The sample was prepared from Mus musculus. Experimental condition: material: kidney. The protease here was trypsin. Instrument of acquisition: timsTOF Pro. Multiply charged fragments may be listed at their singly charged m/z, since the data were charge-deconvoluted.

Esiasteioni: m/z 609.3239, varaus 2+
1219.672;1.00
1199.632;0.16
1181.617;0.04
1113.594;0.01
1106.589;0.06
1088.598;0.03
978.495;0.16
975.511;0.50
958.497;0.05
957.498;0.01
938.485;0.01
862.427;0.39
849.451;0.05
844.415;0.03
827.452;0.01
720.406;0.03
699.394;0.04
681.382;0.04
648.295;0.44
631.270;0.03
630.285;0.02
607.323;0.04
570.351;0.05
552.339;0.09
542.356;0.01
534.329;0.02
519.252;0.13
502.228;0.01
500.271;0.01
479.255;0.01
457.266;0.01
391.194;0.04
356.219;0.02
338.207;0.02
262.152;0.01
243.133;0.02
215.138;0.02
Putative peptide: EILK(+86.04)EQESR
ID confidence: fairly confident
Modifications: hydroxyisobutyrylation on K4; Calculated monoisotopic mass: 1216.6299 Da; Precursor mass error: +2.7 ppm; Explained intensity: 55%; Protein match: Parkinson disease protein 7 homolog (Park7, Q99LX0); Protein's organism: Mus musculus; Observed mass: 1216.633 Da; Stretches of unproven order: S8-R9
Marked peaks:
975.511,y7
648.295,y5
862.427,y6
519.252,y4
552.339,b4-H2O
570.351,b4
681.382,b5-H2O
391.194,y3
699.394,b5
631.270,y5-NH3
844.415,y6-H2O
1088.598,y8
356.219,b3
215.138,a2
630.285,y5-H2O
338.207,b3-H2O
243.133,b2
262.152,y2
827.452,b6
957.498,y7-H2O
479.255,y7-H2O^2
938.485,b7-H2O
502.228,y4-NH3
457.266,internal LK(+86.04)E
542.356,a4